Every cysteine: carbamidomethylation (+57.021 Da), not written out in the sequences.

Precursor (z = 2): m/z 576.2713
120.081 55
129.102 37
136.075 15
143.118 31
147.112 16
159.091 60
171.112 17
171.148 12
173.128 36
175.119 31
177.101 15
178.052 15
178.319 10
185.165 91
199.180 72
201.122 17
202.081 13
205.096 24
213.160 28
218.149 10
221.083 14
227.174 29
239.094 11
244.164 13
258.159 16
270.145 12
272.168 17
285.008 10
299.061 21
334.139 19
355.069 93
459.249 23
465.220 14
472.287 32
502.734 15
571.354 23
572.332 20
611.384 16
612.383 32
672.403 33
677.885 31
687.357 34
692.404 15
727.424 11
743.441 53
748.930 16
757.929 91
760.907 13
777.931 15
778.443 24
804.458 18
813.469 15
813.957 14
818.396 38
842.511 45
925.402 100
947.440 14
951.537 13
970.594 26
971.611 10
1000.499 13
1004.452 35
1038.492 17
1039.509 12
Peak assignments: 175.119 [y1]; 459.249 [y3]; 572.332 [y4]; 687.357 [y5]; 818.396 [y6]; 947.440 [y7]; 1004.452 [y8]; 502.734 [y8(2+)]; 205.096 [b2]; 334.139 [b3]; 465.220 [y7-H2O(2+)]; 177.101 [a2]; 120.081 [Imm-F]
Assignment: FGEMDIFHR (90%)
Molecular formula: C52H74N14O14S | Theoretical neutral mass: 1150.5230 Da | Precursor mass error: +4.4 ppm | Bonds covered: 7 of 8 | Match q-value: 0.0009 | Measured neutral mass: 1150.528 Da | Order taken from the database: F7-H8

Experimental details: Protease used: trypsin. Instrument = LTQ Orbitrap Elite; fragmentation = HCD.